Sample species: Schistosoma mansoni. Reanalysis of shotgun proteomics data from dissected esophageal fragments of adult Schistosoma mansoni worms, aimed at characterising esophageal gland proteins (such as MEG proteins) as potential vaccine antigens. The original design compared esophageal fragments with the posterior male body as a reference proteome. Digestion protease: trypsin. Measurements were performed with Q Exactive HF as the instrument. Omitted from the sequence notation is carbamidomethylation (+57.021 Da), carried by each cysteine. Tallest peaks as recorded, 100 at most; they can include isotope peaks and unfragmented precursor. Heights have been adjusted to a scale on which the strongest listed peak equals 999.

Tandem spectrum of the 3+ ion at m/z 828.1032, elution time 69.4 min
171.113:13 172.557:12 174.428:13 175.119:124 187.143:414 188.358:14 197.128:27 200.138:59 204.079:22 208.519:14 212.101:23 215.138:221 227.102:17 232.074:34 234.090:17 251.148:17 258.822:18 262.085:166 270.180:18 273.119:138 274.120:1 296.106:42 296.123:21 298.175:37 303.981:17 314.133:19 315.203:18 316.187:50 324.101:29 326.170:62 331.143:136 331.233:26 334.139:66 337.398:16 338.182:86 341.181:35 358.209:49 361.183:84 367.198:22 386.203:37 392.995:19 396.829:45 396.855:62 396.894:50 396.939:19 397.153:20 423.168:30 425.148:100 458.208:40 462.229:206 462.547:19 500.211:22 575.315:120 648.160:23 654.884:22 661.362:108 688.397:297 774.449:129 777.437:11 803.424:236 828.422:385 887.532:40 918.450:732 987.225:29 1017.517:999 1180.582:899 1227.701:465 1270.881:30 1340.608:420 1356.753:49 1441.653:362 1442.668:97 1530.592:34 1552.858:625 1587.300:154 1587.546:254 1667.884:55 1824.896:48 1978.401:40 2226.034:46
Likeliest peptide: ASNICAVVDPVEPDKILSAVTQR (probable)
Molecular formula: C106H180N30O36S
Bonds covered: 10 of 22
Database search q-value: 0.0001
Measured neutral mass: 2481.288 Da
Annotated peaks: 1552.858 y14, 1227.701 y11, 273.119 b3, 774.449 y7, 175.119 y1, 661.362 y6, 1667.884 y15, 358.209 a4, 1356.753 y12, 887.532 y8, 386.203 b4, 274.120 b3 M+1
Probably co-isolated: TLTCYVDDLITGER, 2+, precursor 828.40. Ions: 215.138 b2, 316.187 b3, 361.183 y3, 462.229 y4, 575.315 y5, 688.397 y6, 803.424 y7, 918.450 y8, 1017.517 y9, 1180.582 y10, 1340.608 y11, 1441.653 y12